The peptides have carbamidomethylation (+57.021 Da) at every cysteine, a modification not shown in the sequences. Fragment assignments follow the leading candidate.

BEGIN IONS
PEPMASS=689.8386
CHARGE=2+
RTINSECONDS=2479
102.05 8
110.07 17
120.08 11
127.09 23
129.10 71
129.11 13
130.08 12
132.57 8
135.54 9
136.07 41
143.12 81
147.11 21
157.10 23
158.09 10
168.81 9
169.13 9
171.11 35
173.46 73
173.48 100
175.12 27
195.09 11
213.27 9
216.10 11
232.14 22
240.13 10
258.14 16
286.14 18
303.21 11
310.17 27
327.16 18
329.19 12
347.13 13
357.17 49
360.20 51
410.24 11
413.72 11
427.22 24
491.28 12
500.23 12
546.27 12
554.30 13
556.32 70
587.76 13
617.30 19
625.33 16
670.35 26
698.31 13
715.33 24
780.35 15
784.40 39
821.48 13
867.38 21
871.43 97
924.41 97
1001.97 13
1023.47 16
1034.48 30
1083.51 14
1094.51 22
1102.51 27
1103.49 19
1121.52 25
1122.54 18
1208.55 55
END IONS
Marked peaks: y1 +R (175.12) | y2 +G (232.14) | y4 +GA (360.20) | y6 +PV (556.32) | y7 +N (670.35) | y8 +N (784.40) | y9 +S (871.43) | y10 +Y (1034.48) | y11 +S (1121.52) | y12 +S (1208.55) | b2 +GI (171.11) | b3 +S (258.14) | y1-17 (158.09) | b3-18 (240.13) | b4-18 (327.16) | a2 (143.12) | VG-28 internal (129.10) | VG internal (157.10) | imm. Y (136.07)
Proposed sequence: GISSYSNNPVGAGR (prob. 99%)
Modifications: none; Elemental formula: C57H91N19O21; Calculated monoisotopic mass: 1377.6637 Da; Matched intensity: 45%; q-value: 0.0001

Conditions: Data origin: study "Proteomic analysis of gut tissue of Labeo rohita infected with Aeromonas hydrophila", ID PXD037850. The biological source of the sample is Labeo rohita. Conditions of this sample: material: intestine tissue; treatment: vehicle (PBS injection); time: 48 hours post infection. The peptides result from digestion with trypsin. Acquisition: HCD on Orbitrap Fusion.